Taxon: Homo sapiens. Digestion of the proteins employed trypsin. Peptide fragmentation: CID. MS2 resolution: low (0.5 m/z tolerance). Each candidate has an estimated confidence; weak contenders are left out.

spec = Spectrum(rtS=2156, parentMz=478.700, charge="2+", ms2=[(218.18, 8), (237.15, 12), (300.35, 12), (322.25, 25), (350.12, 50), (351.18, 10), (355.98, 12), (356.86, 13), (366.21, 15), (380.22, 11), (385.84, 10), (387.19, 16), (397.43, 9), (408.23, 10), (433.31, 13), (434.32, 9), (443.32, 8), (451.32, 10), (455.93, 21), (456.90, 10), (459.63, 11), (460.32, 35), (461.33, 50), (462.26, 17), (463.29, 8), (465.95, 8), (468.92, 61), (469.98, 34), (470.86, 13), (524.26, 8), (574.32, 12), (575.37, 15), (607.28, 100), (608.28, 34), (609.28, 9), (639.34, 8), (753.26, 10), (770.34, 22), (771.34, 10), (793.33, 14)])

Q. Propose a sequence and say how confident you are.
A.
1) YWC[Propionamide]NDGK (90%)

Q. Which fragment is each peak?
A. 433.31 -> y4; 607.28 -> y5; 793.33 -> y6; 397.43 -> y6 2+; 350.12 -> b2; 524.26 -> b3; 753.26 -> b5; 322.25 -> a2; 351.18 -> b2 isotope; 608.28 -> y5 isotope

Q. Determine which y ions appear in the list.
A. y4, y5 and y6.

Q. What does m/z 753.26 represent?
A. The identity of the m/z 753.26 peak is b5: the first 5 residues (YWCND), charge 1+.

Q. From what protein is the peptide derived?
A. Lysozyme C (LYZ, P61626), residues 81 to 87.

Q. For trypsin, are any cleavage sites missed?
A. It has none.